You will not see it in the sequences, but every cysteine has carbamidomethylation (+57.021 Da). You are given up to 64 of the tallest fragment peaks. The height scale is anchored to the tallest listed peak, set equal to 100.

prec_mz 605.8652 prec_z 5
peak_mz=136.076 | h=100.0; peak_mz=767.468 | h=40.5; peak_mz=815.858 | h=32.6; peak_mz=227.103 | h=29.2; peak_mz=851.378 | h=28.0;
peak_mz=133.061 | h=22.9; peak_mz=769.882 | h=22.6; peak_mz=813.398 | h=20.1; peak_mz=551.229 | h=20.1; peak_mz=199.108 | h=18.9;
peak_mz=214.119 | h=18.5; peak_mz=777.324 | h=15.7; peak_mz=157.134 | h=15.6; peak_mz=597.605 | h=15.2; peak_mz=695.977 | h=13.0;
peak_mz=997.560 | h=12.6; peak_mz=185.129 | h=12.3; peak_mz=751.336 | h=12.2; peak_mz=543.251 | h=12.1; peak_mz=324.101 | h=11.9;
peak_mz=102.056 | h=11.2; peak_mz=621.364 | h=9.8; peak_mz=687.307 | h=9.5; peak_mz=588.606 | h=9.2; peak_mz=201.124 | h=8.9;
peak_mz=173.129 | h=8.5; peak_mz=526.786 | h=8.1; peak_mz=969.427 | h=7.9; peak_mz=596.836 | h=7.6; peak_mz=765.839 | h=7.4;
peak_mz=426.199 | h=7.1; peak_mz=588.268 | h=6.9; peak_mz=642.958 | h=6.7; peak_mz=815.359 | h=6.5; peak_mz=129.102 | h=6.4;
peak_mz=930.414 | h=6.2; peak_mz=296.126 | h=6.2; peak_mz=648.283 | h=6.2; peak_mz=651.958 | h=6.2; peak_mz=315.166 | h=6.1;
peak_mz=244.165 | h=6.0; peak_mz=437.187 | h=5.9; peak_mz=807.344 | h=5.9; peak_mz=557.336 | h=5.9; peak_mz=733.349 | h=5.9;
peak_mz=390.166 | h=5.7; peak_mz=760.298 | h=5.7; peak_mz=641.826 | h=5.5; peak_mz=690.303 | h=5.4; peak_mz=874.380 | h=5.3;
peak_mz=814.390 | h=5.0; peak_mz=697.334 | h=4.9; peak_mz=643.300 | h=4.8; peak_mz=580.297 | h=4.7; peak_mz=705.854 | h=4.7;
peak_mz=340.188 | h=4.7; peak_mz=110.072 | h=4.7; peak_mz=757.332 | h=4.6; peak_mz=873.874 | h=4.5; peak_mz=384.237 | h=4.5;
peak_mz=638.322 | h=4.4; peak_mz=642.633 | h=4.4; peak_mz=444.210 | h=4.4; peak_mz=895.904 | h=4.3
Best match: YCLNPEYPELSEPTHNHHPHNYYN
How sure: 0.99
Other candidates: nothing close
Modified residues: only the fixed ones
Elemental formula: C135H181N37O42S
Theoretical neutral mass: 3024.2886 Da
Error: +0.4 ppm
Intensity explained: 35%
Bonds covered: 12 of 23
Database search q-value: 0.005
From protein: Calponin-1 (Cnn1, Q08091)
Residues: 272-295
Species: Mus musculus
Peptide ends: one end was not made by the enzyme
Stretches of unproven order: Y1-C2, P8-E9, S11-E12, P13-H18, P19-Y22
Fragment ions: 102.056 (imm(E)) | 110.072 (imm(H)) | 133.061 (y1) | 136.076 (imm(Y)) | 296.126 (y2) | 324.101 (b2) | 340.188 (int PEL) | 390.166 (int PEY) | 437.187 (b3) | 551.229 (b4) | 648.283 (b5) | 695.977 (y17^3) | 760.298 (b6-NH3) | 765.839 (y12^2) | 777.324 (b6) | 807.344 (y6) | 873.874 (y14^2) | 874.380 (y14^2 isotope) | 930.414 (y15^2)

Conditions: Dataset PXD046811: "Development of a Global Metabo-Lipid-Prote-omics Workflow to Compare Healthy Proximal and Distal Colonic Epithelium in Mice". The origin of the sample is Mus musculus. Recorded for this sample: genotype: wild type; health: healthy. Protease used: trypsin. The mass spectrometer used was Q Exactive HF-X, with HCD as the fragmentation method.